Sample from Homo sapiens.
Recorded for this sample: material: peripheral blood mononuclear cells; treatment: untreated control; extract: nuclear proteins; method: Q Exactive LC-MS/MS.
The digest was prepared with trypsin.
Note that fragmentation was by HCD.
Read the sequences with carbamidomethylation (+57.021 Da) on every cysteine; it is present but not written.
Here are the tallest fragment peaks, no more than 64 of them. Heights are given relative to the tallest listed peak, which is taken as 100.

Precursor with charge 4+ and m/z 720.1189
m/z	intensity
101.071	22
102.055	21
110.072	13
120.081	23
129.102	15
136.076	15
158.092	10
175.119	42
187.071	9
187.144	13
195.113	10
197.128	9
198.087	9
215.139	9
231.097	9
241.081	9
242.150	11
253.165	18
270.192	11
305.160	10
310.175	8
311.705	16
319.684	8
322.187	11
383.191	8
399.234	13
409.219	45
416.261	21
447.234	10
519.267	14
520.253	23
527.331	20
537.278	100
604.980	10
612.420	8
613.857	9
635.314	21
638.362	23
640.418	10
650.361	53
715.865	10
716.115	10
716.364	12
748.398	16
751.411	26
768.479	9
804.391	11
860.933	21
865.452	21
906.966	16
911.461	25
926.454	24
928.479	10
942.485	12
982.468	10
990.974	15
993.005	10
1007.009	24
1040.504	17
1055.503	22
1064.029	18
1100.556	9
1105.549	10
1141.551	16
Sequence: LREKLQEEMLQREEAENTLQSFR
Match confidence: 99%
Not ruled out: n/a
Monoisotopic mass: 2876.4451 Da
Mass error: +0.5 ppm
Bonds covered: 18 of 22
Protein's organism: Homo sapiens
Neutral mass: 2876.446 Da
Order not shown by the fragments: L1-R2, Q11-E14
Identified fragments:
101.071	22	Q immonium
102.055	21	E immonium
110.072	13	?
120.081	23	F immonium
129.102	15	?
136.076	15	?
158.092	10	y1-NH3
175.119	42	y1
187.071	9	?
187.144	13	int(TL-CO)
195.113	10	?
197.128	9	int(TL-H2O)
198.087	9	?
215.139	9	int(TL)
231.097	9	?
241.081	9	?
242.150	11	int(LQ)
253.165	18	b2-NH3
270.192	11	b2
305.160	10	y2-NH3
310.175	8	?
311.705	16	b5-H2O++
319.684	8	?
322.187	11	y2
383.191	8	?
399.234	13	b3
409.219	45	y3
416.261	21	?
447.234	10	?
519.267	14	y4-H2O
520.253	23	y4-NH3
527.331	20	b4
537.278	100	y4
604.980	10	b14+++
612.420	8	a5
613.857	9	?
635.314	21	?
638.362	23	?
640.418	10	b5
650.361	53	y5
715.865	10	parent-NH3++++
716.115	10	parent-NH3++++ isotope
716.364	12	parent-NH3++++ 2nd isotope
748.398	16	?
751.411	26	y6
768.479	9	b6
804.391	11	y13++
860.933	21	y14++
865.452	21	y7
906.966	16	b14++
911.461	25	?
926.454	24	y15++
928.479	10	?
942.485	12	b15++
982.468	10	y16-NH3++
990.974	15	y16++
993.005	10	?
1007.009	24	b16++
1040.504	17	?
1055.503	22	y17++
1064.029	18	b17++
1100.556	9	?
1105.549	10	b18-H2O++
1141.551	16	?